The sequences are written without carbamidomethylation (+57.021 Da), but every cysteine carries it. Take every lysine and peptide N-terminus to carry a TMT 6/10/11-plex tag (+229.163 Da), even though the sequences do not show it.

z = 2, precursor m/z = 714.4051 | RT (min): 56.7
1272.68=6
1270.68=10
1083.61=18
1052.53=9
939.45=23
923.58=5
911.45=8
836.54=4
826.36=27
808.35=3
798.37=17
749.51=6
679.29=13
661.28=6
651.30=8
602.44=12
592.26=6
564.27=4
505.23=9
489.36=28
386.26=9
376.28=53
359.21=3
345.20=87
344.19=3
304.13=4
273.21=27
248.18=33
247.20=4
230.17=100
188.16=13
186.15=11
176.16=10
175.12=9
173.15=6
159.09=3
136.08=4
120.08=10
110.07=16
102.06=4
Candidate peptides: {"N(+0.98)CSSFLIK": "99%"}
Modifications: deamidation on N1 | Formula: C58[13C]8H108N12[15N]2O18S | Precursor error: +4.2 ppm | Explained intensity: 72% | Cleavages seen: 7 of 7 | From protein: Large ribosomal subunit protein eL28 (Rpl28, P41105) | Species: Mus musculus
Ion assignments: imm(F) 120.08, intact tag 230.17, b1 345.20, y1 376.28, y2 489.36, b2 505.23, a3 564.27, b3 592.26, y3 602.44, a4 651.30, b4-H2O 661.28, b4 679.29, y4 749.51, a5 798.37, b5-H2O 808.35, b5 826.36, y5 836.54, a6 911.45, y6 923.58, b6 939.45, b7 1052.53, y7 1083.61

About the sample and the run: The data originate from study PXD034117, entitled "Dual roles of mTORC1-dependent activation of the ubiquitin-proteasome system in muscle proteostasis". The specimen is from Mus musculus. Experimental condition: material: skeletal muscle. Proteins were digested with trypsin. Note that the instrument was Q Exactive HF.